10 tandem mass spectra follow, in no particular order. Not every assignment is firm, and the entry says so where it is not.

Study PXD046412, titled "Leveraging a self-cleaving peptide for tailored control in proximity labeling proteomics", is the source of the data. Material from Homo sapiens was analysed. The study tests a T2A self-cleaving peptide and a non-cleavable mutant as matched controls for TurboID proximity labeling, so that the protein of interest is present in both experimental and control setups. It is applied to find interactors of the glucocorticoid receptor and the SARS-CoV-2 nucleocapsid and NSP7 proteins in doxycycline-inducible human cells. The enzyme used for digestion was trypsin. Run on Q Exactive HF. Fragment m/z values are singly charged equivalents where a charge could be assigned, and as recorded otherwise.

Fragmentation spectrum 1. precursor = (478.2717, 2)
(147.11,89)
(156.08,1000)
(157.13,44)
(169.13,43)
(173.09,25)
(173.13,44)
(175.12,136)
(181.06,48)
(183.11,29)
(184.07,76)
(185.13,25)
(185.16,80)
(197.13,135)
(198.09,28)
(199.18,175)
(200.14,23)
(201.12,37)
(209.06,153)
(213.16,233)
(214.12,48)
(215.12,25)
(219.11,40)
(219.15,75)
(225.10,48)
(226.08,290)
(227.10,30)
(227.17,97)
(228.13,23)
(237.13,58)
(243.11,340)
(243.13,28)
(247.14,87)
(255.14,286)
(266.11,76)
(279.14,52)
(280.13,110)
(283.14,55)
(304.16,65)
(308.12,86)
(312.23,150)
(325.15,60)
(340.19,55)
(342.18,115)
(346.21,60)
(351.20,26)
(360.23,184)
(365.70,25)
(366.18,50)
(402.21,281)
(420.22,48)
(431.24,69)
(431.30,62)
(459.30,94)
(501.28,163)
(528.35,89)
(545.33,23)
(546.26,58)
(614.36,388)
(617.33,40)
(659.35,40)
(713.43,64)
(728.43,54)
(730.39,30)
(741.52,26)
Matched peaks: {"156.08": "y1", "255.14": "y2", "402.21": "y3", "501.28": "y4", "713.43": "y6", "243.11": "b2", "342.18": "b3", "237.13": "y2-H2O", "225.10": "b2-H2O", "226.08": "b2-NH3", "325.15": "b3-NH3", "185.16": "internal VL-CO", "200.14": "internal QV-CO", "213.16": "internal VL", "219.15": "internal VF-CO", "228.13": "internal QV", "247.14": "internal VF", "312.23": "internal VLV", "346.21": "internal VFV", "360.23": "internal LVF", "459.30": "internal VLVF"}
Candidate: NQVLVFVH
Conf.: 99%
PTMs: none; Theoretical neutral mass: 954.5287 Da; From protein: U5 small nuclear ribonucleoprotein 200 kDa helicase (SNRNP200, O75643); Termini: one end was not made by the enzyme; Residues whose order the peaks leave open: N1-Q2

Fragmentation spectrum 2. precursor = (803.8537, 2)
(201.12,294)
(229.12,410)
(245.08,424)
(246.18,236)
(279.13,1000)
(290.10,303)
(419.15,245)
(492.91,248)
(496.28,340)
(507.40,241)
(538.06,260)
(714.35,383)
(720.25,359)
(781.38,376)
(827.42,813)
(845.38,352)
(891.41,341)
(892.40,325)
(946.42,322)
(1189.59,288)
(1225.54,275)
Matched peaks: {"246.18": "y2", "496.28": "y4", "714.35": "y6", "845.38": "y7", "946.42": "y8", "290.10": "b3", "419.15": "b4"}
Candidate: SSDEELTMAM[+15.9949]SYVK
Conf.: 98%
PTMs: oxidation on M10; Theoretical neutral mass: 1605.6902 Da; From protein: Sequestosome-1 (SQSTM1, Q13501); Termini: one end was not made by the enzyme; Residues whose order the peaks leave open: S1-D3, E5-L6, A9-M10, S11-Y12, V13-K14

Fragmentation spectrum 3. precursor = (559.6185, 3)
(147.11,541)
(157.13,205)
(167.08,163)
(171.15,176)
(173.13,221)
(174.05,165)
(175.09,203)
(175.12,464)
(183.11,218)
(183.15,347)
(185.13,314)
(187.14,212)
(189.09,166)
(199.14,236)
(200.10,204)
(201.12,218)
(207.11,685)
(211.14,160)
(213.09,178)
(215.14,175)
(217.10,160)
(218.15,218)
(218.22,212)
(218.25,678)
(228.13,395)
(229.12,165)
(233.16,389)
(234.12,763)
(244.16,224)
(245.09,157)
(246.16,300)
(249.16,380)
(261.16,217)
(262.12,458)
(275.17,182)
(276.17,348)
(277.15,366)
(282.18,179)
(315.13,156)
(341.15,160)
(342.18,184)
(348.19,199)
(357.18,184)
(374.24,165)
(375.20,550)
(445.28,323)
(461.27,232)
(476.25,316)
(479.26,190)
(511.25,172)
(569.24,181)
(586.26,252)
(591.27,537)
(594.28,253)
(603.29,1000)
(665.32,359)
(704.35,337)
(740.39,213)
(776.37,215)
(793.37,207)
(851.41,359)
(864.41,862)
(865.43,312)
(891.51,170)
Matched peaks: {"147.11": "y1", "218.15": "y2", "479.26": "y4", "594.28": "y5", "665.32": "y6", "793.37": "y7", "864.41": "y8", "262.12": "b2", "375.20": "b3", "603.29": "b5", "201.12": "y2-NH3", "776.37": "y7-NH3", "245.09": "b2-NH3", "586.26": "b5-NH3", "234.12": "a2", "282.18": "internal PLA", "315.13": "internal QAD", "342.18": "internal INN"}
Candidate: NFINNPLAQADW[+3.9949]AAK
Conf.: 85%
PTMs: oxidation to kynurenine on W12; Theoretical neutral mass: 1675.8318 Da; From protein: Myosin-9 (MYH9, P35579); Residues whose order the peaks leave open: N1-F2, P6-L7, W12-A13

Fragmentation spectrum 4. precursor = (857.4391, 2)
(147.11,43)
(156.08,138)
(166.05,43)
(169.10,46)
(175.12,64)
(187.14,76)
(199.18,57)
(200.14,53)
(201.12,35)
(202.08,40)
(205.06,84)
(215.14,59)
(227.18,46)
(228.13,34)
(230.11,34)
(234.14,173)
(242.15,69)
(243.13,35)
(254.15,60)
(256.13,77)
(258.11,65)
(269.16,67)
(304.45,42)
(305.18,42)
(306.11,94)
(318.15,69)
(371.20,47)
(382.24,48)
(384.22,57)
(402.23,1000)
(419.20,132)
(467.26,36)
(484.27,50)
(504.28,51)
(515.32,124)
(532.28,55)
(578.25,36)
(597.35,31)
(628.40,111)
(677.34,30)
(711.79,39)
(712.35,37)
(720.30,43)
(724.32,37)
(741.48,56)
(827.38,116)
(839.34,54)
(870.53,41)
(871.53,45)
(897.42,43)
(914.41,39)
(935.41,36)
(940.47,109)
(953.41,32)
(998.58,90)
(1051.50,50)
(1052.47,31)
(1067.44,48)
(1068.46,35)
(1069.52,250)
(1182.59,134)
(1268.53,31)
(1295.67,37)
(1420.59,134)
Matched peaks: {"156.08": "y1", "269.16": "y2", "382.24": "y3", "940.47": "y8", "1069.52": "y9", "1182.59": "y10", "1295.67": "y11", "215.14": "b2", "419.20": "b4", "532.28": "b5", "1051.50": "y9-H2O", "254.15": "b3-H2O", "187.14": "a2", "504.28": "a5", "306.11": "internal TGM[+15.9949]", "318.15": "internal GM[+15.9949]L"}
Candidate: ITGM[+15.9949]LLEIDNSELLH
Conf.: 99%
PTMs: oxidation on M4; Theoretical neutral mass: 1712.8655 Da; Termini: one end was not made by the enzyme; Residues whose order the peaks leave open: I1-T2, G3-M4, I8-E12

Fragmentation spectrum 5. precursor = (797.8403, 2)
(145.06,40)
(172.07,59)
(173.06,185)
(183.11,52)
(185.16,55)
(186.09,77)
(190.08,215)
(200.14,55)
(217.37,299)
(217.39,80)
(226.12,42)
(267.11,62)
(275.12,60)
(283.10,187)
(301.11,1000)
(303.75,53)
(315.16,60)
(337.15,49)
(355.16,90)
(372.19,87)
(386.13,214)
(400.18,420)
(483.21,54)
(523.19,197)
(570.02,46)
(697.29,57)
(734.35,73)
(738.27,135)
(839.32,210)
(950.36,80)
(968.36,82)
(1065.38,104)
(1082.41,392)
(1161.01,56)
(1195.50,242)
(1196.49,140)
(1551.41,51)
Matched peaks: {"386.13": "y3", "523.19": "y4", "738.27": "y6", "839.32": "y7", "968.36": "y8", "1082.41": "y9", "1195.50": "y10", "173.06": "b2", "301.11": "b3", "400.18": "b4", "950.36": "y8-H2O", "1065.38": "y9-NH3", "283.10": "b3-H2O", "145.06": "a2", "372.19": "a4", "186.09": "internal GQ", "275.12": "internal HH"}
Candidate: DGQVINETSQHHDD
Conf.: 99%
PTMs: none; Theoretical neutral mass: 1593.6655 Da; From protein: Vimentin (VIM, P08670); Termini: one end was not made by the enzyme; Residues whose order the peaks leave open: D1-G2, S9-Q10, H12-D14

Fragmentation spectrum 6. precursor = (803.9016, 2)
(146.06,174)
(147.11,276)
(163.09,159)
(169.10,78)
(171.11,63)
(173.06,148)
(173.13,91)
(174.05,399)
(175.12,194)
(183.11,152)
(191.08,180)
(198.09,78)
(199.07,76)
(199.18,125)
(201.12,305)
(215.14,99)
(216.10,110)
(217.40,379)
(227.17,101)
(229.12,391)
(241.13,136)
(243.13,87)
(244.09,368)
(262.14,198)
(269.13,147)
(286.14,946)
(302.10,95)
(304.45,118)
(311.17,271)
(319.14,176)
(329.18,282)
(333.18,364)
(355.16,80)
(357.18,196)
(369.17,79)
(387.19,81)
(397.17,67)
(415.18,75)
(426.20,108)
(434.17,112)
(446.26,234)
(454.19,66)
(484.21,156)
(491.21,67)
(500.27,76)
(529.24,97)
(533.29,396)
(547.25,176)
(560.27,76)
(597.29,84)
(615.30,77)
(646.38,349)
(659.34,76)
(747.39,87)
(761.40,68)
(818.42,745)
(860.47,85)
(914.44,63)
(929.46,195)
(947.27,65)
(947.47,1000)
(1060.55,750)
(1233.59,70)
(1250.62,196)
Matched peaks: {"147.11": "y1", "262.14": "y2", "333.18": "y3", "446.26": "y4", "533.29": "y5", "646.38": "y6", "761.40": "y7", "818.42": "y8", "947.47": "y9", "1060.55": "y10", "1250.62": "y11", "229.12": "b2", "286.14": "b3", "357.18": "b4", "547.25": "b5", "929.46": "y9-H2O", "1233.59": "y11-NH3", "529.24": "b5-H2O", "201.12": "a2", "329.18": "a4", "173.06": "internal DG", "215.14": "internal LE-CO", "243.13": "internal LE", "244.09": "internal DGA", "302.10": "internal EGD", "319.14": "internal GAW[+3.9949]", "387.19": "internal SLAD", "415.18": "internal LEGD", "434.17": "internal DGAW[+3.9949]"}
Candidate: LDGAW[+3.9949]LEGDLSLADK
Conf.: 90%
PTMs: oxidation to kynurenine on W5; Theoretical neutral mass: 1605.7886 Da; From protein: Protein AHNAK2 (AHNAK2, Q8IVF2); Residues whose order the peaks leave open: L1-D2

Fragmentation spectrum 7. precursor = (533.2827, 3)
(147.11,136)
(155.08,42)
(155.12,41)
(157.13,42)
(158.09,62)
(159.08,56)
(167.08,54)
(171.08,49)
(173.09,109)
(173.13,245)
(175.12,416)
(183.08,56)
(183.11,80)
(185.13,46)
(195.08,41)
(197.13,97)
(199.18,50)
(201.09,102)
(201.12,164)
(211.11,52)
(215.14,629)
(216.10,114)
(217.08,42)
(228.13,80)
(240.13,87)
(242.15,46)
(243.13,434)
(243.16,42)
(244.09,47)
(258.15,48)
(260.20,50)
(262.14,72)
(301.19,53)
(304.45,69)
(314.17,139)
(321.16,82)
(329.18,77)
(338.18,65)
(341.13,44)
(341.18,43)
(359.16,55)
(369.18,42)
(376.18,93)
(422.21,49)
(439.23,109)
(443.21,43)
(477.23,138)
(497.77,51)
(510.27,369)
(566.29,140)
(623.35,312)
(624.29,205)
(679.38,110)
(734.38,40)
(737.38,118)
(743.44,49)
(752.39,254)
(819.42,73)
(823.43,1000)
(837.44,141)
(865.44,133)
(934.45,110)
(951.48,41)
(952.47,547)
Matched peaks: {"147.11": "y1", "183.11": "y3++", "823.43": "y8", "952.47": "y9", "215.14": "b2", "566.29": "b11++", "201.12": "y2-NH3", "197.13": "b2-H2O"}
Candidate: TITIESEGRGSTFAK at M+1
Conf.: 25%

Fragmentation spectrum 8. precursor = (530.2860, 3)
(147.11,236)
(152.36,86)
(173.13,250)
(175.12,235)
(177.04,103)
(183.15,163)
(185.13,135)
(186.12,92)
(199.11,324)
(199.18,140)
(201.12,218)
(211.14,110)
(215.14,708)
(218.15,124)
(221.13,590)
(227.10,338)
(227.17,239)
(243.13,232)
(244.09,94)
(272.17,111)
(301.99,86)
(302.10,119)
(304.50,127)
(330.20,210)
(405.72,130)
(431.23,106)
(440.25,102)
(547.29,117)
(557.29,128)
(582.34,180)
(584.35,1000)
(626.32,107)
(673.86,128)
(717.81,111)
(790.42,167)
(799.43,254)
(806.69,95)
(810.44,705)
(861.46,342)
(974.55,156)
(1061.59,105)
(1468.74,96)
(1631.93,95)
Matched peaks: no assignments
Candidate: not identified

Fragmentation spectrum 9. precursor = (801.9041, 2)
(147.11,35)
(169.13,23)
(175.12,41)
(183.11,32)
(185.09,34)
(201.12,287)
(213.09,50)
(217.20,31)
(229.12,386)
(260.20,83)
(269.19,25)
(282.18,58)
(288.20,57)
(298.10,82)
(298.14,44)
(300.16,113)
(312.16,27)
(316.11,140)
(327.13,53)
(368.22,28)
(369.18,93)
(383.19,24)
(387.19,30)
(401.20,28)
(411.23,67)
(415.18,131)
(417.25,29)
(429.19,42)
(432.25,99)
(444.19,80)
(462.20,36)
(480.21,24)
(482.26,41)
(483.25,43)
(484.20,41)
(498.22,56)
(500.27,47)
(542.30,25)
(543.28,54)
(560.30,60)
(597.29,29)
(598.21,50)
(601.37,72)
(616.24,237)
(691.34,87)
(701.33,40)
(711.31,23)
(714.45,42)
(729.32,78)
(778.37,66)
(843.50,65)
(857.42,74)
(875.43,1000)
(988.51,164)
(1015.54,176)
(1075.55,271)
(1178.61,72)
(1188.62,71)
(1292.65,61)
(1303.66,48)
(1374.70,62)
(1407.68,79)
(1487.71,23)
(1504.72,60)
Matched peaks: no assignments
Candidate: none found

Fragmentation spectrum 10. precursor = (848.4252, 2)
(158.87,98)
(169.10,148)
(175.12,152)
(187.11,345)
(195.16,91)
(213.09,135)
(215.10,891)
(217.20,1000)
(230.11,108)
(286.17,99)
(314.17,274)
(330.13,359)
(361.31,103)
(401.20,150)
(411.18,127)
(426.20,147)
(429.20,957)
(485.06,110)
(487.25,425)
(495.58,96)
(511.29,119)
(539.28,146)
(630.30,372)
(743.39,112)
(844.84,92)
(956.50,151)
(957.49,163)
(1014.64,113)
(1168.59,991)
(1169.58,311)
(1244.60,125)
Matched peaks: {"487.25": "y5", "630.30": "y6", "743.39": "y7", "956.50": "y9", "1168.59": "y11", "215.10": "b2", "314.17": "b3", "429.20": "b4", "411.18": "b4-H2O", "187.11": "a2", "286.17": "a3", "401.20": "a4", "213.09": "internal PD", "330.13": "internal DVD", "426.20": "internal PDVN", "539.28": "internal PDVNI"}
Candidate: VDVDVPDVNIE[+14.0157]GPDAK
Conf.: 90%
PTMs: methylation on E11; Theoretical neutral mass: 1694.8363 Da; From protein: Neuroblast differentiation-associated protein AHNAK (AHNAK, Q09666); Residues whose order the peaks leave open: V1-D2, P6-D7, V8-N9, G12-K16